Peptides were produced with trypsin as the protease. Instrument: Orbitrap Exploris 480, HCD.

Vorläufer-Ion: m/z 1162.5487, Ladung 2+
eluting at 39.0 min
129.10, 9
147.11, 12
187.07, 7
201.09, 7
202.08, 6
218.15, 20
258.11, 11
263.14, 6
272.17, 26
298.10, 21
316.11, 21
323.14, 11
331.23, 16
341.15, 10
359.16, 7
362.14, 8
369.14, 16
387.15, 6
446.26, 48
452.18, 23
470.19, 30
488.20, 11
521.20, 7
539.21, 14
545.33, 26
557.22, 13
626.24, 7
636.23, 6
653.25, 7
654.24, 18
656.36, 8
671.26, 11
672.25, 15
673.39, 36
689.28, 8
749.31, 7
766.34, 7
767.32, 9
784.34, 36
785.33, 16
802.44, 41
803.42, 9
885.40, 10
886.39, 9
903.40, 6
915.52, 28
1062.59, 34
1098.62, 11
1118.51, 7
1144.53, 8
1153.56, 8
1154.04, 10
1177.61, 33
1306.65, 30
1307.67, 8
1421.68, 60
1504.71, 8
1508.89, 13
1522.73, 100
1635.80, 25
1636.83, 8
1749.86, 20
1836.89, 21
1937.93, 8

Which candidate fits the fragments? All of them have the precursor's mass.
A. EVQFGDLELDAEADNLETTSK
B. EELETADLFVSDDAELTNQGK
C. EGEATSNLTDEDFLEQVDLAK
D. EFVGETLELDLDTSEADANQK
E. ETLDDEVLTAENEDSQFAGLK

(C)

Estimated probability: 99%
Assignments: 129.10 y1-H2O | 147.11 y1 | 187.07 b2 | 201.09 internal-EA | 202.08 internal-SN | 218.15 y2 | 258.11 internal-EQ | 298.10 b3-H2O | 316.11 b3 | 331.23 y3 | 369.14 b4-H2O | 387.15 b4 | 446.26 y4 | 470.19 b5-H2O | 488.20 b5 | 545.33 y5 | 557.22 b6-H2O | 656.36 y6-NH3 | 671.26 b7-H2O | 672.25 b7-NH3 | 673.39 y6 | 689.28 b7 | 784.34 b8-H2O | 785.33 b8-NH3 | 802.44 y7 | 885.40 b9-H2O | 886.39 b9-NH3 | 903.40 b9 | 915.52 y8 | 1062.59 y9 | 1154.04 p-NH3(2+) | 1177.61 y10 | 1306.65 y11 | 1421.68 y12 | 1504.71 y13-H2O | 1522.73 y13 | 1635.80 y14 | 1749.86 y15 | 1836.89 y16 | 1937.93 y17